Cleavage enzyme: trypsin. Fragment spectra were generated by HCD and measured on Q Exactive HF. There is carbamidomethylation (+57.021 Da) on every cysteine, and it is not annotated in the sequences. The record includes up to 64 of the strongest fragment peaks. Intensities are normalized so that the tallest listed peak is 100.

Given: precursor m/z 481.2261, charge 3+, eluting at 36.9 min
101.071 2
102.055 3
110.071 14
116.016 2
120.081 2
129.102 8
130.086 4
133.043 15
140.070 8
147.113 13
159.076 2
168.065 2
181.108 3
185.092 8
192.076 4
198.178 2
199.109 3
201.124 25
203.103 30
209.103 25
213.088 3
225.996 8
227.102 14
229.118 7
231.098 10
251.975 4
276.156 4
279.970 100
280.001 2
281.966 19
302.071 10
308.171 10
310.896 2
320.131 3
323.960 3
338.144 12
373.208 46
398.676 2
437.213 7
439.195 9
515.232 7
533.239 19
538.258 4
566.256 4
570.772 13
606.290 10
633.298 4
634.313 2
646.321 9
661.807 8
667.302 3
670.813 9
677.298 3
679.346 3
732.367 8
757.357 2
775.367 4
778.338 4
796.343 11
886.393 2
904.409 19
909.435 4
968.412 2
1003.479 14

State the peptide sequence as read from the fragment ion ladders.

Neutral precursor mass: 1440.656 Da, from m/z 481.2261 at charge 3+.

Stepping through the y ions from the C-terminus, beginning from water plus a proton (19.018):
y1 147.113: +128.095 = K
y2 276.156: +129.043 = E
y3 373.208: +97.052 = P
y4 533.239: +160.031 = C(+57.02)
y5 646.321: +113.082 = L/I
y6 775.367: +129.046 = E
y7 904.409: +129.042 = E
y8 1003.479: +99.070 = V
Remaining mass between the last y ion and MH+: 438.18 = an unresolved gap

b ions: N-terminus first, starting mass one proton (1.007):
b2 231.098: +230.091 = a gap that fits E + T, or M + V (order open)
b4 439.195: +208.097 = a gap that fits A + H (order open)
b5 538.258: +99.063 = V
b6 667.302: +129.044 = E
b7 796.343: +129.041 = E
b8 909.435: +113.092 = L/I

The steps fix <230.091><208.097>VEELCPEK, where a mass stands for residues that they leave open. L stands for leucine or isoleucine, which have the same mass.

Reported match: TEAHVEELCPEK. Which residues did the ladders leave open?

- TE: calculated 230.090, observed 230.091
- AH: calculated 208.096, observed 208.097
Whole peptide: calculated 1440.655 Da, measured 1440.656.

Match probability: 99%
Peak assignments: immonium E = 102.06, immonium H = 110.07, y1-H2O = 129.10, y1-NH3 = 130.09, immonium C(cam) = 133.04, y1 = 147.11, int. AH-CO = 181.11, int. PE-CO = 199.11, int. VE-CO = 201.12, a2 = 203.10, int. AH = 209.10, b2-H2O = 213.09, int. PE = 227.10, int. VE = 229.12, b2 = 231.10, y2 = 276.16, int. AHV = 308.17, int. EAH = 338.14, y3 = 373.21, b7 2+ = 398.68, int. EAHV = 437.21, b4 = 439.20, y4-H2O = 515.23, y4 = 533.24, b5 = 538.26, y9 2+ = 570.77, y10 2+ = 606.29, y5 = 646.32, y11-H2O 2+ = 661.81, b6 = 667.30, y11 2+ = 670.81, y6-H2O = 757.36, y6 = 775.37, b7-H2O = 778.34, b7 = 796.34, y7-H2O = 886.39, y7 = 904.41, b8 = 909.44, y8 = 1003.48